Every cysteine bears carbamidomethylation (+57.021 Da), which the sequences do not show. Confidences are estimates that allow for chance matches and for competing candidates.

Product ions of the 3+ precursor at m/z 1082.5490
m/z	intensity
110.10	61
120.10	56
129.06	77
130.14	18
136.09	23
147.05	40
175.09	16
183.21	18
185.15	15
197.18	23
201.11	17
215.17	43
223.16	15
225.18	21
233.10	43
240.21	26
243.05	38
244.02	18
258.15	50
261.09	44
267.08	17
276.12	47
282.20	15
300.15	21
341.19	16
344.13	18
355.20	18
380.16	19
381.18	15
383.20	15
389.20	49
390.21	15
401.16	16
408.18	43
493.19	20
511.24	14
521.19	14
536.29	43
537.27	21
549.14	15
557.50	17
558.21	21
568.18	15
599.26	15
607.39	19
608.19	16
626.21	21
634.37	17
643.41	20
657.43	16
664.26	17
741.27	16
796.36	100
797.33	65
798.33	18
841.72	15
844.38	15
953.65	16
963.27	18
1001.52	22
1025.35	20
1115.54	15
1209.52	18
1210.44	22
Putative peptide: ELGTKDDLLEVAMELEHIALNDPYFIEK
Estimated confidence: confident, 99%
Mods: none
Molecular formula: C146H229N33O48S
Monoisotopic mass: 3244.6213 Da
Error: +1.2 ppm
Bonds covered: 15 of 27
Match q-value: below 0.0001
Observed mass: 3244.625 Da
Order not shown by the fragments: E1-L2, K5-D7, A12-E14, L15-I18, A19-L20, N21-D22, P23-Y24
Peak assignments: 796.36: y6, 129.06: y1-18, 797.33: y6 13C, 110.10: imm H, 120.10: imm F, 258.15: y2-18, 389.20: y3, 276.12: y2, 215.17: a2, 536.29: y4, 147.05: y1, 243.05: b2, 136.09: imm Y, 300.15: b3, 558.21: b10(2+), 626.21: b6-18, 225.18: b2-18, 493.19: b9(2+), 1025.35: y8, 607.39: b11(2+), 380.16: b7(2+), 1209.52: y10, 741.27: b7-18 or b20(3+), 401.16: b4, 282.20: b3-18, 383.20: b4-18, 390.21: y3 13C, 568.18: y14(3+), 511.24: b5-18

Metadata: The sample analysed here came from Salmonella phage SPN3US. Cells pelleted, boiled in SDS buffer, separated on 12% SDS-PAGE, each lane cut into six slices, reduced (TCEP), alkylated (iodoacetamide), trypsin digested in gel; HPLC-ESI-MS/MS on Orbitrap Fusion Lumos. Sample conditions: material: cells; medium: M9CA medium with glucose. The protease used was trypsin. Tandem mass spectra were obtained on Orbitrap Fusion Lumos. Fragment masses are of low resolution, good to about 0.5 m/z.